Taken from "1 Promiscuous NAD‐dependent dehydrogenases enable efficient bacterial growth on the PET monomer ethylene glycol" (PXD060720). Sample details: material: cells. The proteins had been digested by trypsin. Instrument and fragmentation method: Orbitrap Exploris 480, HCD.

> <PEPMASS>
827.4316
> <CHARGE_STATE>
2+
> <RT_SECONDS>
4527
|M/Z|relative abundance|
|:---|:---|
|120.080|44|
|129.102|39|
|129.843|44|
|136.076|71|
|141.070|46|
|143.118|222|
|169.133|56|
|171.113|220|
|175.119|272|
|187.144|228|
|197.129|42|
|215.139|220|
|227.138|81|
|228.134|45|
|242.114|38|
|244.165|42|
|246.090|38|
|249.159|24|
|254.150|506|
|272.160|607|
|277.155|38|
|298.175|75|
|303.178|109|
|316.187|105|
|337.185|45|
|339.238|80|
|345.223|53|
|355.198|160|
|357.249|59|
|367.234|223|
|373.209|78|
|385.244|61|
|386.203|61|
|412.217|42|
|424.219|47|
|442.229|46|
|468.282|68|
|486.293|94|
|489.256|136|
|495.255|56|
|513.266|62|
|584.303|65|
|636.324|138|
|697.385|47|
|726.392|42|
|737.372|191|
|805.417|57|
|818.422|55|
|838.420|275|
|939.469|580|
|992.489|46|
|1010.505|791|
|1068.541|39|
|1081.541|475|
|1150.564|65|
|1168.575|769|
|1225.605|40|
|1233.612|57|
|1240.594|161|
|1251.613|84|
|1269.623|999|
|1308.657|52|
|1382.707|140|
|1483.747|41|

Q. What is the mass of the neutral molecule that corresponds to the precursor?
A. 1652.849 Da = 2 × (m/z − 1.00728).

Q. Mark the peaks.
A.
175.12: y1 +R
303.18: y2 +Q
489.26: y3 +W
636.32: y4 +F
737.37: y5 +T
838.42: y6 +T
939.47: y7 +T
1010.51: y8 +A
1081.54: y9 +A
1168.58: y10 +S
1269.62: y11 +T
1382.71: y12 +I
1483.75: y13 +T
171.11: b2 +GI
272.16: b3 +T
385.24: b4 +I
486.29: b5 +T
992.49: y8-H2O
1150.56: y10-H2O
1251.61: y11-H2O
254.15: b3-H2O
367.23: b4-H2O
468.28: b5-H2O
697.39: b8-H2O
143.12: a2
244.17: a3
357.25: a4
818.42: prec-H2O++
187.14: IT-CO internal
197.13: IT-H2O internal
215.14: IT internal
298.18: TIT-H2O internal
316.19: TIT internal
373.21: ITSA internal
120.08: Imm-F

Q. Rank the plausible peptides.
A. {"GITITSAATTTFWQR": "99%"}

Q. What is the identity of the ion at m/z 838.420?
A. m/z 838.420 is assigned as y6, that is, the last 6 residues (TTFWQR), charge 1+.

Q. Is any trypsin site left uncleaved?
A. The peptide contains none.

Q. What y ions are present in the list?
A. y1, y2, y3, y4, y5, y6, y7, y8, y9, y10, y11, y12 and y13.